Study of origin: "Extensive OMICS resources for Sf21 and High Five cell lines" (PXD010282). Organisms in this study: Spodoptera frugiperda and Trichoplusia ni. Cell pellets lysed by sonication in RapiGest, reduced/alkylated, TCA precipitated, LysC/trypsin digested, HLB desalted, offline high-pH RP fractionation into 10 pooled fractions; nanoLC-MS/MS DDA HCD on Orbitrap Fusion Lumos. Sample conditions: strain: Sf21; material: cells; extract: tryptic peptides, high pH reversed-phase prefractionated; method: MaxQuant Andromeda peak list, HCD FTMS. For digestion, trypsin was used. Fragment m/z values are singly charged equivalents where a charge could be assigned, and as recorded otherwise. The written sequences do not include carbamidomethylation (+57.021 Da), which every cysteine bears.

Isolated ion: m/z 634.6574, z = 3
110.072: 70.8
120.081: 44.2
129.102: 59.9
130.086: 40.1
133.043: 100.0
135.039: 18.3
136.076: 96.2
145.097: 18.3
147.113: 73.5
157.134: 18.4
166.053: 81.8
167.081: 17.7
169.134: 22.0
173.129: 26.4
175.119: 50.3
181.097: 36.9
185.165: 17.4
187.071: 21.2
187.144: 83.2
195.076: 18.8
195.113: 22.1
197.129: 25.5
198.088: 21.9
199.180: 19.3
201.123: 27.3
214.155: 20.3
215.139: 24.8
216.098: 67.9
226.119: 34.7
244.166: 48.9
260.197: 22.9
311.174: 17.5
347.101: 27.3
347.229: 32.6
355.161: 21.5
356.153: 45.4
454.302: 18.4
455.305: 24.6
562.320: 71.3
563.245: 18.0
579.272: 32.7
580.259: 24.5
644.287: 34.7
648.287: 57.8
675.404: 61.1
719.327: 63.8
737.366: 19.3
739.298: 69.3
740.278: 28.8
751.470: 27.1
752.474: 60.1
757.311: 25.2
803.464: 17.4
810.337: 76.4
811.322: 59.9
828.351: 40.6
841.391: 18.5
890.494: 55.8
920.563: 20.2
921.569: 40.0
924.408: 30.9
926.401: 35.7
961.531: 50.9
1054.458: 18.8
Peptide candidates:
#1 QM(ox)ALHCALASQISQSLK, probability 99%
Modifications: oxidation on M2
Theoretical neutral mass: 1900.9499 Da
Share of listed intensity explained: 41%
Backbone bonds with an ion: 10 of 16
Fragment ions: 110.07 is Imm-H, 129.10 is y1-H2O, 130.09 is y1-NH3, 133.04 is Imm-C(cam), 147.11 is y1, 260.20 is y2, 347.23 is y3, 562.32 is y5, 579.27 is b5-H2O, 580.26 is b5-NH3, 675.40 is y6, 739.30 is b6-H2O, 757.31 is b6, 803.46 is y7, 810.34 is b7-H2O, 811.32 is b7-NH3, 828.35 is b7, 890.49 is y8, 924.41 is b8-NH3, 961.53 is y9